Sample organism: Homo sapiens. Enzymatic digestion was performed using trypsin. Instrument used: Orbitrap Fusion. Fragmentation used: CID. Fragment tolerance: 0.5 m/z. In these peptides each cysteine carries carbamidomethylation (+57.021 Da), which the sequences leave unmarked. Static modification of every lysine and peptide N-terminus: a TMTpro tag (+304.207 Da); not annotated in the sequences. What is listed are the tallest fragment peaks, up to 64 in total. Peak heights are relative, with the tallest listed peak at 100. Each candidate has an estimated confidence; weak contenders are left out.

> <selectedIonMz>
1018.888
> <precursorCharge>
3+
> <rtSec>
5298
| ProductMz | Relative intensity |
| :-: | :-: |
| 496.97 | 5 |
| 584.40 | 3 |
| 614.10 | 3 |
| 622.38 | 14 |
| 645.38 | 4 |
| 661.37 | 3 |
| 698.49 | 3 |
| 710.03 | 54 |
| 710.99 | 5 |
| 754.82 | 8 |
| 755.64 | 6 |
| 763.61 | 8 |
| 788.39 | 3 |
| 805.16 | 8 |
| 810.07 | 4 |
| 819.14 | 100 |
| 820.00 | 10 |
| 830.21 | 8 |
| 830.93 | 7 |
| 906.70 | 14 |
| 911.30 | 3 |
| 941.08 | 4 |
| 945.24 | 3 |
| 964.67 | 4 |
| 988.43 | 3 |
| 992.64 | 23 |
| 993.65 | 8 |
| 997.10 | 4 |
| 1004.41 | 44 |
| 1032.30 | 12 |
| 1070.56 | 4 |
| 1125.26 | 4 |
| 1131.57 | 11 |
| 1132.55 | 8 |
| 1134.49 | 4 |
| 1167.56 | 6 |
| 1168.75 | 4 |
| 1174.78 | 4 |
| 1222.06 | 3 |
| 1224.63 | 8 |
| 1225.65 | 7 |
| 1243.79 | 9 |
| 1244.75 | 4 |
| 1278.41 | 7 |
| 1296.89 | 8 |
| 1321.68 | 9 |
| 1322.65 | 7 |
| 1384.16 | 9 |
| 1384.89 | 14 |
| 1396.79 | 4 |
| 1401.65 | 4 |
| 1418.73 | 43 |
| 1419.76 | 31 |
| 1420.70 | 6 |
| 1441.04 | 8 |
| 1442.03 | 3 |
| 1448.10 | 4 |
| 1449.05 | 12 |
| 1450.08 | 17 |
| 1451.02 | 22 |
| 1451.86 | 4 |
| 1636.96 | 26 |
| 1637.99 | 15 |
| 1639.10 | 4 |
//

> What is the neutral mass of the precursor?
Neutral mass = 3 × (m/z − 1.00728) = 3053.642 Da.

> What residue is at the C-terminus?
Arginine, i.e. R.

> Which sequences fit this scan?
GTPKPPGPPAQPPGPPNASSNPDLR (0.99)

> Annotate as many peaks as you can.
788.39  y7
1070.56  y10
1167.56  y11
584.40  y11^2
1224.63  y12
1321.68  y13
661.37  y13^2
1418.73  y14
710.03  y14^2
906.70  y18^2
1032.30  y21^2
1296.89  y23^2
992.64  b4
496.97  b4^2
1243.79  b7
622.38  b7^2
1636.96  b11
819.14  b11^2
1278.41  b21^2
1384.16  b23^2
1441.04  b24^2
1401.65  y14-17
1125.26  b18-18^2
964.67  a4
993.65  b4 iso1
1225.65  y12 iso1
1244.75  b7 iso1
1322.65  y13 iso1
1419.76  y14 iso1
1637.99  b11 iso1